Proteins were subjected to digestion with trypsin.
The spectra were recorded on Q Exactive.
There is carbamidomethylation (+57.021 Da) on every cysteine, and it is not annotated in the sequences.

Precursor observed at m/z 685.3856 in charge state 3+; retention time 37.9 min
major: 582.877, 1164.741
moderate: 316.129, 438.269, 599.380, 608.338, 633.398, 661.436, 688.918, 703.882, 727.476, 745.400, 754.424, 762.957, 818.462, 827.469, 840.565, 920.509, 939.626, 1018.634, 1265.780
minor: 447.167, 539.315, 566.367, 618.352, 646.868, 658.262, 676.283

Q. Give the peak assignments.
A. {"599.380": "y5", "727.476": "y6 +K", "840.565": "y7 +I", "939.626": "y8 +V", "1164.741": "y10 +PQ", "582.877": "y10++", "1265.780": "y11 +T", "633.398": "y11++", "762.957": "y13++ +MQ", "827.469": "y14++ +E", "920.509": "y15++ +W", "688.918": "y12-NH3++", "818.462": "y14-H2O++", "316.129": "int WE", "566.367": "int PQVIK"}

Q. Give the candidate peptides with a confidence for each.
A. TLWEMQTPQVIKPELLK
Posterior probability: 0.99